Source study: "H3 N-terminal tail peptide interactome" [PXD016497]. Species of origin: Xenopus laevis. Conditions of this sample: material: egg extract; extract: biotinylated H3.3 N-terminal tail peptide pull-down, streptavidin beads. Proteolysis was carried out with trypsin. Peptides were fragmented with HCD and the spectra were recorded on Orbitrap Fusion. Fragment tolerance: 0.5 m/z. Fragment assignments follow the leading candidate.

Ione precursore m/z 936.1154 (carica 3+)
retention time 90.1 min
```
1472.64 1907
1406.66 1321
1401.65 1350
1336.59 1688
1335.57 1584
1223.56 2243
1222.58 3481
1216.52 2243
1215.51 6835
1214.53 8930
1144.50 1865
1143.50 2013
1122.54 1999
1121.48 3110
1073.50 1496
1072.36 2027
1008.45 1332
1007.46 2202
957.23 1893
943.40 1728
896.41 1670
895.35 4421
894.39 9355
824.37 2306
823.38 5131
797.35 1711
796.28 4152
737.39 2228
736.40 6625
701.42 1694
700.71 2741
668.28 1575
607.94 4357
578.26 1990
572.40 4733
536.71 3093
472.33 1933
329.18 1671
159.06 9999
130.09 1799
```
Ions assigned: 130.09 = y1-NH3, 159.06 = immonium W, 472.33 = b8++, 536.71 = b9++, 572.40 = b10++, 578.26 = y5, 607.94 = b11++, 668.28 = b6 or y13++, 700.71 = b12++, 736.40 = y7 or b13++, 796.28 = b7, 797.35 = b7 13C, 823.38 = y8, 824.37 = y8 13C, 894.39 = y9, 895.35 = y9 13C, 943.40 = b8, 957.23 = b17++, 1007.46 = y10, 1008.45 = y10 13C, 1072.36 = b9, 1073.50 = b9 13C, 1121.48 = y11, 1122.54 = y11 13C, 1143.50 = b10, 1214.53 = b11, 1215.51 = b11 13C, 1222.58 = y12, 1223.56 = y12 13C, 1335.57 = y13, 1406.66 = y14
Candidates, best first: {"HDNSTLQFEAAWALTNIASGTSDQTK": "99%"}
Elemental formula: C120H184N34O44
Monoisotopic mass: 2805.3206 Da
Error: +1.4 ppm
Intensity explained: 87%
Bond coverage: 13 of 25
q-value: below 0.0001
Precursor neutral mass: 2805.324 Da